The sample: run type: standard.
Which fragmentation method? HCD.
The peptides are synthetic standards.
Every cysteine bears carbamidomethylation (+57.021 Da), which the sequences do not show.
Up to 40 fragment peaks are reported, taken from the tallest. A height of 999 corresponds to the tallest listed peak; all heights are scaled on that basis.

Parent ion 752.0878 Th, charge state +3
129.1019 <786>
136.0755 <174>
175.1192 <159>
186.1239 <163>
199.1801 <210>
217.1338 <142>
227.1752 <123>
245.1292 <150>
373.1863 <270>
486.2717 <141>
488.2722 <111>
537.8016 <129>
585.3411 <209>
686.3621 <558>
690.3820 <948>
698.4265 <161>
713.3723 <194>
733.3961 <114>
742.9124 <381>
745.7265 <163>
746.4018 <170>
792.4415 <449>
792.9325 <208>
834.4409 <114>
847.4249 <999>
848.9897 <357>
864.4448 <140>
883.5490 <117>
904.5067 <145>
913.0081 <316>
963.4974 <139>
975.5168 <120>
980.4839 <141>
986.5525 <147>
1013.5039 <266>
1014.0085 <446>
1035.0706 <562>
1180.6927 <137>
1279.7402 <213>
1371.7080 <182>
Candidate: GKPFQLVLPAEVKPDSSSAKR
Match probability: 99%
Modifications: none
Elemental formula: C101H168N28O30
Theoretical neutral mass: 2253.2481 Da
Error: -2.9 ppm
Matched intensity: 70%
Backbone bonds with an ion: 11 of 20
Measured neutral mass: 2253.242 Da
Order taken from the database: G1-K2, P9-E11, P14-K20
Labelled peaks:
175.1192: y1
847.4249: y8
975.5168: y9
488.2722: y9++
537.8016: y10++
1371.7080: y13
686.3621: y13++
742.9124: y14++
792.4415: y15++
848.9897: y16++
913.0081: y17++
986.5525: y18++
1035.0706: y19++
690.3820: y19+++
186.1239: b2
883.5490: b8
1180.6927: b11
1279.7402: b12
904.5067: y17-NH3++
746.4018: p-NH3+++
217.1338: internal-PF-CO
245.1292: internal-PF
373.1863: internal-PFQ
486.2717: internal-PFQL
585.3411: internal-PFQLV
698.4265: internal-PFQLVL